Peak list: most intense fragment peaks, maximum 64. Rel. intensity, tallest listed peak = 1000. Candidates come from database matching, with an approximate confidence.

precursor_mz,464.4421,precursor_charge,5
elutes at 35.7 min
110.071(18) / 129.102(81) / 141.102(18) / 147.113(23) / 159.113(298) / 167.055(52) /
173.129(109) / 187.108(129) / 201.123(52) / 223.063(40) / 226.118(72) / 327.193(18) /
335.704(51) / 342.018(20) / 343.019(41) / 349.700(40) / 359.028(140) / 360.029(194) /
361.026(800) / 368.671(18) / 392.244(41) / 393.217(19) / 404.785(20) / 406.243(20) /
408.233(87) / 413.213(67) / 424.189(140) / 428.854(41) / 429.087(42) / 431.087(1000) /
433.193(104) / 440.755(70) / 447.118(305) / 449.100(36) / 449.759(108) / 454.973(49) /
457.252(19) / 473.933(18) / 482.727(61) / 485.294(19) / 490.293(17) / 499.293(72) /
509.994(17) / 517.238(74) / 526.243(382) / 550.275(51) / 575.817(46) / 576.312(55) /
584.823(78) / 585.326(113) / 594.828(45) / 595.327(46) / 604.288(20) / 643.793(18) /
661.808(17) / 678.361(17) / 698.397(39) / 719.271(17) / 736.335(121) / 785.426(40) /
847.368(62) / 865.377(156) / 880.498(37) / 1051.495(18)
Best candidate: KRGDQLLSVNGVSVEGEHHEK
How sure: almost certain, 99%
Next best: n/a
Share of listed intensity explained: 33%; Cleavages seen: 14 of 20
Peak annotations: 110.07 [imm. H], 129.10 [y1-H2O+], 147.11 [y1+], 349.70 [b6++], 368.67 [y6++], 406.24 [b7++], 413.21 [y3+], 424.19 [y7-H2O++], 433.19 [y7++], 440.76 [b8-H2O++], 449.76 [b8++], 457.25 [b4+], 482.73 [y8++], 490.29 [b9-H2O++], 499.29 [b9++], 517.24 [y9-H2O++], 526.24 [y9++], 550.28 [y4+], 575.82 [b11-H2O++], 576.31 [b11-NH3++], 584.82 [b11++], 604.29 [y11++], 698.40 [b6+], 736.34 [y6+], 847.37 [y7-H2O+], 865.38 [y7+], 880.50 [b8-H2O+]

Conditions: The analysed material came from Homo sapiens. MS2 fragmentation method: HCD.